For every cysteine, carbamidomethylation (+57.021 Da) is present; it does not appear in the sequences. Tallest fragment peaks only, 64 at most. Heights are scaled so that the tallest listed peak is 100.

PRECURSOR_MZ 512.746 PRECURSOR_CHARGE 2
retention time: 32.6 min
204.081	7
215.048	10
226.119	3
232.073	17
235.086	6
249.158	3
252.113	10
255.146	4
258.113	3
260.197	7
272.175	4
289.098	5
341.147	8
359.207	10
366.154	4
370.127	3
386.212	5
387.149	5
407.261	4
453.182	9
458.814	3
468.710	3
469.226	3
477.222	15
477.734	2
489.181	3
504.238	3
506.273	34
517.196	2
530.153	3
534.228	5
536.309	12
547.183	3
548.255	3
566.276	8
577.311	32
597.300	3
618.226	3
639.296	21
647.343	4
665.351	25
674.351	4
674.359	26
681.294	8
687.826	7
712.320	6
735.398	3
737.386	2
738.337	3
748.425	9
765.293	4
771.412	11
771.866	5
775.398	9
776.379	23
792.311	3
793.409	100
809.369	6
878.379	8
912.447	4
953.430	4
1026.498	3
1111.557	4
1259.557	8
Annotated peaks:
a2 204.081
b2 232.073
y2 260.197
int(CQ) 289.098
int(QEE) 387.149
y3 407.261
y7-NH3++ 468.710
y7++ 477.222
b4 489.181
parent-NH3++ 504.238
y4 536.309
int(CQEE) 547.183
b5 618.226
y5-H2O 647.343
y5 665.351
b6 765.293
y6-H2O 775.398
y6-NH3 776.379
y6 793.409
b7 878.379
y7 953.430
Sequences that fit:
1. ACQEEFIK | 0.99
PTMs: only the fixed ones; Elemental formula: C44H69N11O15S; Calculated monoisotopic mass: 1023.4695 Da; Share of listed intensity explained: 46%; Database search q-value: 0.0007

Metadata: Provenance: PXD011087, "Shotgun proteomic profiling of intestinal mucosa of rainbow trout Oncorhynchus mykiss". Sample: Oncorhynchus mykiss. Sample details: material: posterior intestinal mucosa; treatment: Yersinia ruckeri biotype 2 (A7959-11) bath exposure; time: 3 days post exposure; extract: FASP tryptic digest. Digest: trypsin. Instrument used: TripleTOF 5600.